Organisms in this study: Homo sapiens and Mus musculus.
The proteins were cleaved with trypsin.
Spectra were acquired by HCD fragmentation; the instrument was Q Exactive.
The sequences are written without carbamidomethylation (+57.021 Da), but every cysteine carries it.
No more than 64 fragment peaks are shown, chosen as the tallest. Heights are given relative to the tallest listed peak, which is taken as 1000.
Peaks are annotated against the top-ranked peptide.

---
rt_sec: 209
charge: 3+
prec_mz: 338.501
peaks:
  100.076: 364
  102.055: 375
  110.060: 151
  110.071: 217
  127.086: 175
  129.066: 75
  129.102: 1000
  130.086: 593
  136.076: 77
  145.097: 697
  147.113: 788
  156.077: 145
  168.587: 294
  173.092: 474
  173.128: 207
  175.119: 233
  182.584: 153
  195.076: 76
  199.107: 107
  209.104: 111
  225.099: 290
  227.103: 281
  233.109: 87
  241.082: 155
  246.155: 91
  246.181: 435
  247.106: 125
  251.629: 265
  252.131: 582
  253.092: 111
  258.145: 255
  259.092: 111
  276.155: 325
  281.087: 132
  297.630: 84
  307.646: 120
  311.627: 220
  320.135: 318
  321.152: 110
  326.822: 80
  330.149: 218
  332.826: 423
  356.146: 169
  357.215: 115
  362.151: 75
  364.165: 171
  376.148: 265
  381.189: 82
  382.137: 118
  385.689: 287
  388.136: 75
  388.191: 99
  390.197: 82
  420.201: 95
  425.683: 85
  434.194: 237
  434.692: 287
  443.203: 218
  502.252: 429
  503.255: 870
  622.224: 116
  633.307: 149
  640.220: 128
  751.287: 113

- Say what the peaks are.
  147.113: y1
246.181: y2
633.307: y5
385.689: y6^2
443.203: y7^2
381.189: b3
320.135: b5^2
434.194: b7^2
129.102: y1-H2O
130.086: y1-NH3
357.215: y3-H2O
434.692: y7-NH3^2
227.103: b2-NH3
364.165: b3-NH3
182.584: b3-NH3^2
247.106: b4-NH3^2
311.627: b5-NH3^2
751.287: b6-NH3
376.148: b6-NH3^2
425.683: b7-NH3^2
332.826: prec-NH3^3
382.137: internal N(+0.98)HE
388.136: internal EEE
102.055: immonium E
110.071: immonium H

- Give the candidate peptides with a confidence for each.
  1. KN(+0.98)HEEEVK, 99%

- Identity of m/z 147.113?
  The signal at m/z 147.113 is annotated y1: the last residue (K), charge 1+.

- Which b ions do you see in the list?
  b3, b5 and b7.